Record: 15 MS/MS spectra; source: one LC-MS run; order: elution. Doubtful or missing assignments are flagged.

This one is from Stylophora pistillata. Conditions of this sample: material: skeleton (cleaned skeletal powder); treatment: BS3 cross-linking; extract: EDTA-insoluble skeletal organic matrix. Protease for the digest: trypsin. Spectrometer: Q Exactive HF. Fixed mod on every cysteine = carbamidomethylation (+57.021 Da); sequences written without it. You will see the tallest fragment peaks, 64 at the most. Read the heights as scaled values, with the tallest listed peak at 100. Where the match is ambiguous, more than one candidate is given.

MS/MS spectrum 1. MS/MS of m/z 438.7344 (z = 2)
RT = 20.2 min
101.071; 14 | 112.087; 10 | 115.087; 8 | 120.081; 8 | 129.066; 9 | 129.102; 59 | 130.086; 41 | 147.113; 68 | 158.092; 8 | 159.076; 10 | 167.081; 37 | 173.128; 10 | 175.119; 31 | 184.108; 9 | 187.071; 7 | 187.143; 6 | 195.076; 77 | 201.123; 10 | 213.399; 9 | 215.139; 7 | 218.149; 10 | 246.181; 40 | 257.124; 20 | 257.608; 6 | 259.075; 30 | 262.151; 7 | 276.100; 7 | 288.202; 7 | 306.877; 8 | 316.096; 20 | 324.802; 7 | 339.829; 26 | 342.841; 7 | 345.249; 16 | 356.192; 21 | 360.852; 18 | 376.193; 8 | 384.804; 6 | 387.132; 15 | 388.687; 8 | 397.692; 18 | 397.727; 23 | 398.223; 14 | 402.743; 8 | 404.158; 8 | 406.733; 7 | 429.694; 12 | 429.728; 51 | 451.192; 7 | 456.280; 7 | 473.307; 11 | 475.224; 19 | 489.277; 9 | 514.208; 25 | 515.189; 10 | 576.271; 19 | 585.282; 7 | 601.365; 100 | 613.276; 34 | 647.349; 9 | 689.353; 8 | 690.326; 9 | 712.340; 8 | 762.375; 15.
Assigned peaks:
- 147.113: y1+
- 246.181: y2+
- 345.249: y3+
- 473.307: y4+
- 601.365: y6+
- 276.100: b2+
- 404.158: b4+
- 129.102: y1-H2O+
- 130.086: y1-NH3+
- 456.280: y4-NH3+
- 259.075: b2-NH3+
- 316.096: b3-NH3+
- 387.132: b4-NH3+
- 514.208: b5-H2O+
- 515.189: b5-NH3+
- 613.276: b6-H2O+
- 712.340: b7-H2O+
- 101.071: a1+
- 406.733: parent-CH4SO++
- 429.728: parent-H2O++
- 129.066: int(GA)
- 257.124: int(GAQ)
- 356.192: int(GAQV)
Ranked matches:
  QM[Oxidation]GAQVVK: 99%
Monoisotopic mass: 875.4535 Da
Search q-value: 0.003

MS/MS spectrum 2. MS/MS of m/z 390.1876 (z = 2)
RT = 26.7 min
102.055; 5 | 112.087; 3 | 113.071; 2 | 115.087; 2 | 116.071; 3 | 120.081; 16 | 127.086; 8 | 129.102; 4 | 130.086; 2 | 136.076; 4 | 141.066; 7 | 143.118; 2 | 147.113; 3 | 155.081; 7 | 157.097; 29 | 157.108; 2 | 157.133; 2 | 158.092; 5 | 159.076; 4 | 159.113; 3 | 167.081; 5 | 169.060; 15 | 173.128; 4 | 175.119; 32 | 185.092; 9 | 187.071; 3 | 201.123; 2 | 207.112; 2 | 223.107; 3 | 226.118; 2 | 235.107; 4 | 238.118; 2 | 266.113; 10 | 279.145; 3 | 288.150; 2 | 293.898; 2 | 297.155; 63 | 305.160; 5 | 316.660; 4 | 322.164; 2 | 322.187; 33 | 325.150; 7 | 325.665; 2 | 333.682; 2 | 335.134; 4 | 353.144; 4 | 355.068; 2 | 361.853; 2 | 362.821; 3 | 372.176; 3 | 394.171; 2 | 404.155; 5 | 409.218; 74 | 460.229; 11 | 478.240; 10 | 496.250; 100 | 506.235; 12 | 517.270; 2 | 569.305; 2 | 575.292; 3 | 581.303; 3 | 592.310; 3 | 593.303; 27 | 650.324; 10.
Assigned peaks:
- 175.119: y1+
- 322.187: y2+
- 409.218: y3+
- 496.250: y4+
- 593.303: y5+
- 297.155: y5++
- 650.324: y6+
- 325.665: y6++
- 187.071: b2+
- 157.108: y1-H2O+
- 158.092: y1-NH3+
- 305.160: y2-NH3+
- 478.240: y4-H2O+
- 575.292: y5-H2O+
- 288.150: y5-H2O++
- 316.660: y6-H2O++
- 169.060: b2-H2O+
- 266.113: b3-H2O+
- 353.144: b4-H2O+
- 102.055: a1+
- 159.076: a2+
- 127.086: int(GP-CO)
- 155.081: int(GP)
- 157.097: int(PS-CO)
- 167.081: int(PS-H2O)
- 185.092: int(PS)
- 207.112: int(SF-CO)
- 235.107: int(SF)
- 112.087: imm. R-NH3
- 120.081: imm. F
Ranked matches:
  EGPSSFR: 95%
Monoisotopic mass: 778.3610 Da
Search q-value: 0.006

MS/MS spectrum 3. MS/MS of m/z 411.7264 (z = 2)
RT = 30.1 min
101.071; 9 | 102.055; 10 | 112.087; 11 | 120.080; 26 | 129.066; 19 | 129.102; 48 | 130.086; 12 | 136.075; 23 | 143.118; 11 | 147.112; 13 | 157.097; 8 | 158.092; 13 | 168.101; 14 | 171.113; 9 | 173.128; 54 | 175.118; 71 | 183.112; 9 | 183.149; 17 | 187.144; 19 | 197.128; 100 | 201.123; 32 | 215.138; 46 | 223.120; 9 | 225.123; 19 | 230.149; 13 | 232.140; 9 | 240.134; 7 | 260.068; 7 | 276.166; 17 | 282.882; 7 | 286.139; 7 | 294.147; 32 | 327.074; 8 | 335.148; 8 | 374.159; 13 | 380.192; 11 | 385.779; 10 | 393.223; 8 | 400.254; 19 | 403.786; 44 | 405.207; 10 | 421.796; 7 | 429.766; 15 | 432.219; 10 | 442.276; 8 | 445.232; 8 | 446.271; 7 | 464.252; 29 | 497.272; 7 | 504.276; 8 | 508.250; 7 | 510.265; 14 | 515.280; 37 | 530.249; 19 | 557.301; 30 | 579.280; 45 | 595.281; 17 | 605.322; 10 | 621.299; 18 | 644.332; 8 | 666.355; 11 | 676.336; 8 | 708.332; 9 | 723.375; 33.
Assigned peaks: none made
Ranked matches: no peptide assigned

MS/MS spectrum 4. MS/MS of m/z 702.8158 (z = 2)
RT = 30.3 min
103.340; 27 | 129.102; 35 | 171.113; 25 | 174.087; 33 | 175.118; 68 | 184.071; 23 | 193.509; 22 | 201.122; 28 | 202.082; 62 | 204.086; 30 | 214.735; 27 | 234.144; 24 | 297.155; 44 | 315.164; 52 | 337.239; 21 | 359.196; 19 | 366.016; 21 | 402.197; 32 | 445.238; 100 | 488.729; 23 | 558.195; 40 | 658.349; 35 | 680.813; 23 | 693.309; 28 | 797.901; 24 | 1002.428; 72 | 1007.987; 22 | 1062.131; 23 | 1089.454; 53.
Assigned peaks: none made
Ranked matches: not identified

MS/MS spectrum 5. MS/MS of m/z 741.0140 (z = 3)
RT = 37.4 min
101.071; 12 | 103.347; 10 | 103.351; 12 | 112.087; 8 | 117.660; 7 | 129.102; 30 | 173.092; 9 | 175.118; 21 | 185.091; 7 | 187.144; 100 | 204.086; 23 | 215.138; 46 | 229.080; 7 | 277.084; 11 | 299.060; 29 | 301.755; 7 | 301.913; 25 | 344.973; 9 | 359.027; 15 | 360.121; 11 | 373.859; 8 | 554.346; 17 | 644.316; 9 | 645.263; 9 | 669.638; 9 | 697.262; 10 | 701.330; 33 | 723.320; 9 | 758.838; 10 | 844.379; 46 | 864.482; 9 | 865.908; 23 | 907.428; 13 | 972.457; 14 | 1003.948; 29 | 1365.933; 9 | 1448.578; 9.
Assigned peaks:
- 175.118: y1+
- 844.379: y7+
- 972.457: y8+
- 701.330: y12++
- 758.838: y13++
- 865.908: y15++
- 1003.948: y17++
- 669.638: y17+++
- 215.138: b2+
- 187.144: a2+
- 277.084: int(EM[Oxidation])
- 101.071: imm. Q
- 112.087: imm. R-NH3
Ranked matches:
  TLEM[Oxidation]TLDDGEKKPEDEAQR: 90%
Monoisotopic mass: 2220.0216 Da
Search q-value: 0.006

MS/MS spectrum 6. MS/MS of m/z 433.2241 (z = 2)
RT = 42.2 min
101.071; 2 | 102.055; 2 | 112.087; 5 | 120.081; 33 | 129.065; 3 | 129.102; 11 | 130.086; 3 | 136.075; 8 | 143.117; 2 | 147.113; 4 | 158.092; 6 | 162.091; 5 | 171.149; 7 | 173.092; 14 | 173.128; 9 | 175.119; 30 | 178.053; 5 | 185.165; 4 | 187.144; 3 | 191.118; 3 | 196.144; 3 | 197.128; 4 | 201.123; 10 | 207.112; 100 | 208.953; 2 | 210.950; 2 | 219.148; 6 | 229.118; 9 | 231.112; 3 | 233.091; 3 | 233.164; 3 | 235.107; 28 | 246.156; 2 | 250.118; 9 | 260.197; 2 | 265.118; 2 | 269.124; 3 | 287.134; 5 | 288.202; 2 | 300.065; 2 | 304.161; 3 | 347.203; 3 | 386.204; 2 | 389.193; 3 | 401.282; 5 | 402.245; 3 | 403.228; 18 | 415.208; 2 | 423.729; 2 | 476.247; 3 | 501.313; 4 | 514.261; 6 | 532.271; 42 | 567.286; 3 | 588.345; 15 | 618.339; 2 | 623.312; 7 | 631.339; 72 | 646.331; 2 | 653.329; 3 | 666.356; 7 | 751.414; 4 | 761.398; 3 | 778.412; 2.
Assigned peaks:
- 175.119: y1+
- 304.161: y2+
- 403.228: y3+
- 532.271: y4+
- 631.339: y5+
- 778.412: y6+
- 235.107: b2+
- 158.092: y1-NH3+
- 287.134: y2-NH3+
- 386.204: y3-NH3+
- 514.261: y4-H2O+
- 207.112: a2+
- 201.123: int(VE-CO)
- 229.118: int(VE)
- 102.055: imm. E
- 112.087: imm. R-NH3
- 120.081: imm. F
Ranked matches:
  SFVEVER: 95%
Monoisotopic mass: 864.4341 Da
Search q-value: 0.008

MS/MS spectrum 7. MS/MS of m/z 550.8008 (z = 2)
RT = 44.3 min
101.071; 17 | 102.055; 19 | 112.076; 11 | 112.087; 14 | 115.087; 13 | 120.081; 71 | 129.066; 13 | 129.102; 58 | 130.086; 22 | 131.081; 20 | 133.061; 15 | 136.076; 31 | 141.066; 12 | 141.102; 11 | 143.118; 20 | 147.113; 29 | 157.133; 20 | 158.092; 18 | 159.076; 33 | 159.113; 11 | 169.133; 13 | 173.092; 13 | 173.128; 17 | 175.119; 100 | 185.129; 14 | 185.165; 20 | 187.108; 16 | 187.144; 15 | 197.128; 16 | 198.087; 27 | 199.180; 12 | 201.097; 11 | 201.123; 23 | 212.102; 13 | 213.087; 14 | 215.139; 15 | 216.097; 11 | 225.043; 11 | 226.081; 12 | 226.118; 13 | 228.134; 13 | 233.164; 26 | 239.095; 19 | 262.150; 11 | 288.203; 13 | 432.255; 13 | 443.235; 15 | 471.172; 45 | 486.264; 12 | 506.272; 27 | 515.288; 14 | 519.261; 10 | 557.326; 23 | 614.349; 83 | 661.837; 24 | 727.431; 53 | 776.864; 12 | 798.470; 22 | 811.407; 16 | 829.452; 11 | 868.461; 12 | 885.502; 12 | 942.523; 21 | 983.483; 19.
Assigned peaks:
- 147.113: y1+
- 557.326: y5+
- 614.349: y6+
- 727.431: y7+
- 798.470: y8+
- 885.502: y9+
- 942.523: y10+
- 159.076: b2+
- 216.097: b3+
- 129.102: y1-H2O+
- 130.086: y1-NH3+
- 506.272: y11-H2O++
- 141.066: b2-H2O+
- 198.087: b3-H2O+
- 131.081: a2+
- 226.118: int(GPA)
- 102.055: imm. E
Ranked matches:
  ASGSALGPALEK: 99%
Monoisotopic mass: 1099.5873 Da
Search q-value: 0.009

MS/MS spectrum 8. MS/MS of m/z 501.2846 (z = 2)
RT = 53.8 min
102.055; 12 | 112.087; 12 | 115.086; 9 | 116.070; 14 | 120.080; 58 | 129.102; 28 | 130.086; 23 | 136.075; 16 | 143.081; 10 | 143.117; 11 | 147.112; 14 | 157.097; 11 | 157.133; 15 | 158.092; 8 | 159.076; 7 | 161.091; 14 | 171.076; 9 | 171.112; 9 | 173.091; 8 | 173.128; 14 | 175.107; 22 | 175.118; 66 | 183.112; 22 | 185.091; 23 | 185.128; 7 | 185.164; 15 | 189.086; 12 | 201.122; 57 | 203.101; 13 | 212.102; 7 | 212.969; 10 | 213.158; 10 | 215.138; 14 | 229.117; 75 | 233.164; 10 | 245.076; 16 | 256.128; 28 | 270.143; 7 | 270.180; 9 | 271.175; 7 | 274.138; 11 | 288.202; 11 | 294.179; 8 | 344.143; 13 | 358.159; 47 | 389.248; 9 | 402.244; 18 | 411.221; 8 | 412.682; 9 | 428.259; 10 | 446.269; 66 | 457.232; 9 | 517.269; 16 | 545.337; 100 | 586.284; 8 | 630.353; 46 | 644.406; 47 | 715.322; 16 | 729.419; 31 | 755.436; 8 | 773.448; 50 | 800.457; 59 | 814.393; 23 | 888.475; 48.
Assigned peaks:
- 175.118: y1+
- 288.202: y2+
- 389.248: y3+
- 446.269: y4+
- 545.337: y5+
- 644.406: y6+
- 773.448: y7+
- 888.475: y8+
- 229.117: b2+
- 358.159: b3+
- 457.232: b4+
- 158.092: y1-NH3+
- 271.175: y2-NH3+
- 428.259: y4-H2O+
- 755.436: y7-H2O+
- 201.122: a2+
- 129.102: int(VG-CO)
- 157.097: int(VG)
- 159.076: int(GT)
- 215.138: int(TL)
- 245.076: int(DE)
- 344.143: int(DEV)
- 102.055: imm. E
- 112.087: imm. R-NH3
Ranked matches:
  LDEVVGTLR: 99%
Monoisotopic mass: 1000.5553 Da
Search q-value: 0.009

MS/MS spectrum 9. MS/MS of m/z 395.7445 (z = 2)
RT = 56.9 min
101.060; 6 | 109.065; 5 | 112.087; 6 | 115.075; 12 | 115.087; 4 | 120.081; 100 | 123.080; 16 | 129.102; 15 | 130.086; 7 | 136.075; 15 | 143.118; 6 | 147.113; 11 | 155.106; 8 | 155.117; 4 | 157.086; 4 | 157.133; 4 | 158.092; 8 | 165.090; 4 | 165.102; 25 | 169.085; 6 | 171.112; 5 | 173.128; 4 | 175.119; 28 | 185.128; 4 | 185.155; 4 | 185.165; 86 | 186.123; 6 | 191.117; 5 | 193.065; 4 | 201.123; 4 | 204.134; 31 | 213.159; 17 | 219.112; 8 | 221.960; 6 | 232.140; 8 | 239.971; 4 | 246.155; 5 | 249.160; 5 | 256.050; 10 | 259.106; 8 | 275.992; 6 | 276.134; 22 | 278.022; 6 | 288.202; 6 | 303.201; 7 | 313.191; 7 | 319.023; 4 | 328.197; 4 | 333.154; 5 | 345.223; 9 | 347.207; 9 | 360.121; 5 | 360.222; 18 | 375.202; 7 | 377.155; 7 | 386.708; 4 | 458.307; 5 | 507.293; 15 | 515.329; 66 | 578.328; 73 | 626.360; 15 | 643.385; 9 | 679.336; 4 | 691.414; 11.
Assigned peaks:
- 147.113: y1+
- 204.134: y2+
- 303.201: y3+
- 360.222: y4+
- 507.293: y5+
- 578.328: y6+
- 691.414: y7+
- 213.159: b2+
- 129.102: y1-H2O+
- 130.086: y1-NH3+
- 186.123: y2-H2O+
- 626.360: b7-H2O+
- 185.165: a2+
- 157.133: int(IA-CO)
- 185.128: int(IA)
- 191.117: int(AF-CO)
- 219.112: int(AF)
- 276.134: int(AFG)
- 375.202: int(AFGV)
- 120.081: imm. F
Ranked matches:
  VIAFGVGK: 99%
Monoisotopic mass: 789.4749 Da
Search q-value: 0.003

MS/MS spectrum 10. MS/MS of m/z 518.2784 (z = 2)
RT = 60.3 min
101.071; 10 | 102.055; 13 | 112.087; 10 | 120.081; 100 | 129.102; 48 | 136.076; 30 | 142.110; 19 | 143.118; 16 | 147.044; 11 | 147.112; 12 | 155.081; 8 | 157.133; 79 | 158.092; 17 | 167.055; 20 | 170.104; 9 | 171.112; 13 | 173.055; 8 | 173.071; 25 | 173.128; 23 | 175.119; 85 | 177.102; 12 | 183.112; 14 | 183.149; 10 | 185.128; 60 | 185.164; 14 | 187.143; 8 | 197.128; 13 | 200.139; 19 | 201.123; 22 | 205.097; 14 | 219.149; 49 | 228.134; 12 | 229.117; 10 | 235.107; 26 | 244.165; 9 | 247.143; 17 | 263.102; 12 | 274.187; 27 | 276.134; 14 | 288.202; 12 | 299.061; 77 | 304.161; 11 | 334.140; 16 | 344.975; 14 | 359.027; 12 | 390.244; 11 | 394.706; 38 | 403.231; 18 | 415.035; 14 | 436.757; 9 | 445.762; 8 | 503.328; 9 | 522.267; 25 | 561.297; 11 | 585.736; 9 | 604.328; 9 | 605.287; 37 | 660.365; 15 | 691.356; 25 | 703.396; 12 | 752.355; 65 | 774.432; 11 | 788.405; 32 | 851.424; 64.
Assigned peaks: none made
Ranked matches: no confident match

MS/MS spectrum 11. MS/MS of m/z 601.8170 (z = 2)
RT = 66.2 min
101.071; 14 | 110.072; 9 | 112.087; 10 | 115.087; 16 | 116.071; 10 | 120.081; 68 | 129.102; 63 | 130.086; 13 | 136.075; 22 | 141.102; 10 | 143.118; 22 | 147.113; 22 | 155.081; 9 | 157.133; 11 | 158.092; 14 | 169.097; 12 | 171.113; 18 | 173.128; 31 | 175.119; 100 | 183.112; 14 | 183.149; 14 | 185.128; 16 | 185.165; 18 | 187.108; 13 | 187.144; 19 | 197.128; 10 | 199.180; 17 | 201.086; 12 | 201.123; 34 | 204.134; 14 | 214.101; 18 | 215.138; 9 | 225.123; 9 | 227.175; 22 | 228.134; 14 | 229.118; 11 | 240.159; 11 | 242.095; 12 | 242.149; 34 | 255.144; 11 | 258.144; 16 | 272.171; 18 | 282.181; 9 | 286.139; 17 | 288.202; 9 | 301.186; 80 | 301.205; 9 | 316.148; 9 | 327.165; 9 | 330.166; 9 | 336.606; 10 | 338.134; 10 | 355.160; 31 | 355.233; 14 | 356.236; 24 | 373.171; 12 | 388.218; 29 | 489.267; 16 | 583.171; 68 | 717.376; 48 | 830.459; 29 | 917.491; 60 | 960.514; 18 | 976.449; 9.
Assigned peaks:
- 147.113: y1+
- 204.134: y2+
- 301.186: y3+
- 388.218: y4+
- 489.267: y5+
- 717.376: y7+
- 830.459: y8+
- 917.491: y9+
- 286.139: b3+
- 373.171: b4+
- 129.102: y1-H2O+
- 130.086: y1-NH3+
- 187.108: y2-NH3+
- 355.160: b4-H2O+
- 258.144: a3+
- 316.148: int(DIS)
- 330.166: int(DLT)
Ranked matches:
  GDISIDLTSPGK: 99%
Monoisotopic mass: 1201.6190 Da
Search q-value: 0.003

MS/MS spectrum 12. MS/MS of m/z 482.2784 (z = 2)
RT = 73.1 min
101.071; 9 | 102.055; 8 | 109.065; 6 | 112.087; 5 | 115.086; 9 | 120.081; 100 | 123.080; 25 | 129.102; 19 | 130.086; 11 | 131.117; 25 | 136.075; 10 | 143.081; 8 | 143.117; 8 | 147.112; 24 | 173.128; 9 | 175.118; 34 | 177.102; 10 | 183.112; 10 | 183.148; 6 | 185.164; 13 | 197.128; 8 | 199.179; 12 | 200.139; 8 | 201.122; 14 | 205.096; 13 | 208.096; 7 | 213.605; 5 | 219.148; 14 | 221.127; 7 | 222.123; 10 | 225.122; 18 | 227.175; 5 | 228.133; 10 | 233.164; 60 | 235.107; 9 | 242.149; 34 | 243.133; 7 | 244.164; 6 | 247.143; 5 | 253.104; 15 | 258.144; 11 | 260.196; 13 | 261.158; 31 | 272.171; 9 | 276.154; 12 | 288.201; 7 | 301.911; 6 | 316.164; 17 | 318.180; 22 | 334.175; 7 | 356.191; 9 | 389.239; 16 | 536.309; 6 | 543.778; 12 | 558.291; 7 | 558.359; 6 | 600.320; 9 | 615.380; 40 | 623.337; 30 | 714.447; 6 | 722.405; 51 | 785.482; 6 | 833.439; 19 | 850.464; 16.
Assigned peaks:
- 147.112: y1+
- 276.154: y2+
- 389.239: y3+
- 536.309: y4+
- 623.337: y5+
- 722.405: y6+
- 850.464: y7+
- 242.149: b2+
- 129.102: y1-H2O+
- 130.086: y1-NH3+
- 258.144: y2-H2O+
- 833.439: y7-NH3+
- 225.122: b2-NH3+
- 558.291: b5-NH3+
- 316.164: int(VSF-H2O)
- 334.175: int(VSF)
- 101.071: imm. Q
- 102.055: imm. E
- 120.081: imm. F
Ranked matches:
  IQVSFLEK: 99%
Monoisotopic mass: 962.5437 Da
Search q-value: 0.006

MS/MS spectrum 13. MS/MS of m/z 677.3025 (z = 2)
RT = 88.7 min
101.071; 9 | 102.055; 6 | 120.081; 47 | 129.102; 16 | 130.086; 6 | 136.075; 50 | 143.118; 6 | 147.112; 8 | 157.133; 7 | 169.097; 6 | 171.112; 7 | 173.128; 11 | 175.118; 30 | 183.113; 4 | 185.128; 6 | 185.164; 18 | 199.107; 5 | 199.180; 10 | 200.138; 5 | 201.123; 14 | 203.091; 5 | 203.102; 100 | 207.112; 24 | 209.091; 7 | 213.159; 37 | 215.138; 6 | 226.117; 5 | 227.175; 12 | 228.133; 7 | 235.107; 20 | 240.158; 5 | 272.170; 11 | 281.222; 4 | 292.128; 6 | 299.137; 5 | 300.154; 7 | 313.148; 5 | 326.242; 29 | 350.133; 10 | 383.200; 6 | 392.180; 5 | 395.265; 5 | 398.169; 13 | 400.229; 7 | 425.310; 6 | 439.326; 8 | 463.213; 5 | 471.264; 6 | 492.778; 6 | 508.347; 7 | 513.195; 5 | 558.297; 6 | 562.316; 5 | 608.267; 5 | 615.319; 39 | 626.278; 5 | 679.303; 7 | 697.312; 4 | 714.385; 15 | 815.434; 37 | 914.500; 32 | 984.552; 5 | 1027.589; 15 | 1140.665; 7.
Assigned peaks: none made
Ranked matches: unidentified

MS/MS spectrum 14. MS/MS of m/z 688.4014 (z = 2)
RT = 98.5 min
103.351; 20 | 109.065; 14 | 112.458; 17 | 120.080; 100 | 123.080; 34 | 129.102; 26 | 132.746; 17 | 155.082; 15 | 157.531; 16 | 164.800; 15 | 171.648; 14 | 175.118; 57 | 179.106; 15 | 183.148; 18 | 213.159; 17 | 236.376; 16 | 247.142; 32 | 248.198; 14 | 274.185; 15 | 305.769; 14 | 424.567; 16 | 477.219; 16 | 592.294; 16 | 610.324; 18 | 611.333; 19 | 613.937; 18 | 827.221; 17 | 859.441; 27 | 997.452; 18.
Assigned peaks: none made
Ranked matches: no reliable match

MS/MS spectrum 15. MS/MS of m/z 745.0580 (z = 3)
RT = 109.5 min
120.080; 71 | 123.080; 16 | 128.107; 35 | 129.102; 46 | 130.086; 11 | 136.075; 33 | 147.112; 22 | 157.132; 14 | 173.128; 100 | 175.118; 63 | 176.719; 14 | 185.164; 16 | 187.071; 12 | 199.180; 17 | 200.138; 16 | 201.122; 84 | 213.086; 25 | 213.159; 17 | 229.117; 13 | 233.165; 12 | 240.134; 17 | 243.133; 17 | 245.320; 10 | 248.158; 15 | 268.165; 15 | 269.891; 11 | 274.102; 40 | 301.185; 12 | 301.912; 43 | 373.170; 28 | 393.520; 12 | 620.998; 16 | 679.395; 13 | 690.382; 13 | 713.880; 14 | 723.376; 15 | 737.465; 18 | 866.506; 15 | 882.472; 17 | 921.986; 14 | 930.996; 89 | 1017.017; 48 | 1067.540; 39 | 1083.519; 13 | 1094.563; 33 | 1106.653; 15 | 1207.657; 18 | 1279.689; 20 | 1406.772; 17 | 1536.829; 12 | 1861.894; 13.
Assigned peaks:
- 147.112: y1+
- 248.158: y2+
- 1094.563: y9+
- 1207.657: y10+
- 1406.772: y12+
- 882.472: y15++
- 930.996: y16++
- 1017.017: y18++
- 1067.540: y19++
- 201.122: b2+
- 373.170: b4+
- 129.102: y1-H2O+
- 130.086: y1-NH3+
- 921.986: y16-H2O++
- 240.134: b3-H2O+
- 173.128: a2+
- 200.138: int(KA)
- 213.086: int(DP)
- 229.117: int(DL)
- 243.133: int(LE)
- 274.102: int(TGD)
- 120.080: imm. F
Ranked matches:
  VTGDPDLEKALEEAEKLFTK: 90%
Monoisotopic mass: 2232.1525 Da
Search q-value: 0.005